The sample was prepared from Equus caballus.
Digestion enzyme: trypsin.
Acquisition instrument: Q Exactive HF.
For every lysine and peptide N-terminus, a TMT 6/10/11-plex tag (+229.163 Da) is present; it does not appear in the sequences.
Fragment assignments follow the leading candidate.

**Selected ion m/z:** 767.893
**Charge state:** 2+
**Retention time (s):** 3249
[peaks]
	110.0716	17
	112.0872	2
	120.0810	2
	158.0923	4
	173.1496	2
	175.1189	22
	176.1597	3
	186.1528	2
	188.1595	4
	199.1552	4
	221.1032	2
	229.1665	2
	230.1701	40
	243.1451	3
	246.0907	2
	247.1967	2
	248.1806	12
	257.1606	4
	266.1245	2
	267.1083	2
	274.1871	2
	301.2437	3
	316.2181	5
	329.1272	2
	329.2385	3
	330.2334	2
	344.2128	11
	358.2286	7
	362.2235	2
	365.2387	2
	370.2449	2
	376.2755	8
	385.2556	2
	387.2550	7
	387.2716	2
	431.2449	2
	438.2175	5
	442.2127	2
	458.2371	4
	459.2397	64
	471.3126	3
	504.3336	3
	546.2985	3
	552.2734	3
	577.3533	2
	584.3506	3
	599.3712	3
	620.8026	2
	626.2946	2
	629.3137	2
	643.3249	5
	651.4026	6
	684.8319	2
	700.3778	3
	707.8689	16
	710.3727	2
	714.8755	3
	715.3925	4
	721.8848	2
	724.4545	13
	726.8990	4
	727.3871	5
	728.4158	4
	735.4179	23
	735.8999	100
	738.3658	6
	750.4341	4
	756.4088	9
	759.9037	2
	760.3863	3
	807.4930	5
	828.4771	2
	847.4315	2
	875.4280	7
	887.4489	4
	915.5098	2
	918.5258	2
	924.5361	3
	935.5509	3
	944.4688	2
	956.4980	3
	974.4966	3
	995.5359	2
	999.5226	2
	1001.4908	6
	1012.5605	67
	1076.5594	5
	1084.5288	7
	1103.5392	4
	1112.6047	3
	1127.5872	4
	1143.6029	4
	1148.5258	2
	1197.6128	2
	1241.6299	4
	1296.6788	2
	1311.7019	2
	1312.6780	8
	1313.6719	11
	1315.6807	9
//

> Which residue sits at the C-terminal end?
Residue: arginine (R).

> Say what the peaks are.
112.09 [immonium R-NH3], 158.09 [y_1-NH3], 175.12 [y_1], 230.17 [cleaved tag], 246.09 [int MGG], 257.16 [y_2-NH3], 274.19 [y_2], 316.22 [a_1], 344.21 [b_1], 370.24 [y_3-NH3], 387.27 [y_3], 431.24 [a_2], 442.21 [b_2-NH3], 459.24 [b_2], 584.35 [y_6-CH4SO], 626.29 [b_4-NH3], 643.32 [b_4], 715.39 [y_7-CH4SO], 728.42 [a_5], 735.90 [precursor-CH4SO++], 756.41 [b_5], 828.48 [y_8-CH4SO], 887.45 [b_6], 915.51 [y_9-CH4SO], 944.47 [b_7], 1001.49 [b_8], 1012.56 [y_10-CH4SO], 1076.56 [y_10], 1084.53 [b_9-CH4SO], 1127.59 [y_11-CH4SO], 1148.53 [b_9], 1197.61 [b_10-CH4SO], 1296.68 [b_11-CH4SO]

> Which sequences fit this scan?
NDPSIMGGM(ox)IVR
Conf.: very high, 99%

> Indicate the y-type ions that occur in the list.
y1, y2, y3 and y10.

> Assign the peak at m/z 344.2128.
The signal at m/z 344.2128 is annotated b_1: the first residue (N), charge 1+.

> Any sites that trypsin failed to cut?
The peptide contains none.